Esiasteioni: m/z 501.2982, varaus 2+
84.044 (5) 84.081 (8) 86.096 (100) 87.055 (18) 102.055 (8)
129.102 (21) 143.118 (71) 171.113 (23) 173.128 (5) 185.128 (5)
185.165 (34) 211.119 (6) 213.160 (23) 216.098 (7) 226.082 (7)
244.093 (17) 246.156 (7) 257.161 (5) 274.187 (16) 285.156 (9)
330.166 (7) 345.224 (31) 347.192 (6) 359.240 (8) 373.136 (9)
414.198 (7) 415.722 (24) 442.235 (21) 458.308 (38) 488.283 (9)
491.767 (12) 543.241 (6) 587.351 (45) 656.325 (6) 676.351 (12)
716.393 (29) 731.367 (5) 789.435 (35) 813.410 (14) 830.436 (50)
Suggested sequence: VILSEIKEA (confidence 90%)
Modified residues: none
Chemical formula: C45H80N10O15
Error: +1.4 ppm
Cleavages seen: 3 of 8
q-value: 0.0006
Neutral mass: 1000.582 Da
Order not shown by the fragments: V1-I2, S4-I6, K7-A9
Fragment assignments: immonium E-H2O at 84.044 | immonium K-NH3 at 84.081 | immonium L/I at 86.096 | immonium E at 102.055 | a2 at 185.165 | b2 at 213.160 | y3-NH3 at 330.166 | y3 at 347.192 | y6 at 676.351 | y7 at 789.435
Another precursor seems to contribute: GLNEEIARV (2+), giving b2 at 171.113 | y2 at 274.187 | b3 at 285.156 | y3 at 345.224 | b4 at 414.198 | y4 at 458.308 | b5 at 543.241 | y5 at 587.351 | b6 at 656.325 | y6 at 716.393 | y7 at 830.436

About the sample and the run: In terms of species, the sample is from Homo sapiens. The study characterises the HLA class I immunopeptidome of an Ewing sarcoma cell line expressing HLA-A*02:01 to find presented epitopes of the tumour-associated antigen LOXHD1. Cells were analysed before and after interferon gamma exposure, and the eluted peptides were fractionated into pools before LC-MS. Sample conditions: run type: fraction series; strain: SK-N-MC expressing HLA-A*02:01; material: cells; health: Ewing sarcoma; treatment: interferon gamma; dose: 100 IU/mL; time: 24 h; extract: HLA class I peptides (bb7.2 immunoprecipitation); fraction: 8. Was there a digestion step? No, the peptides were measured without protease treatment. The mass spectrometer used was Orbitrap Fusion, with HCD as the fragmentation method.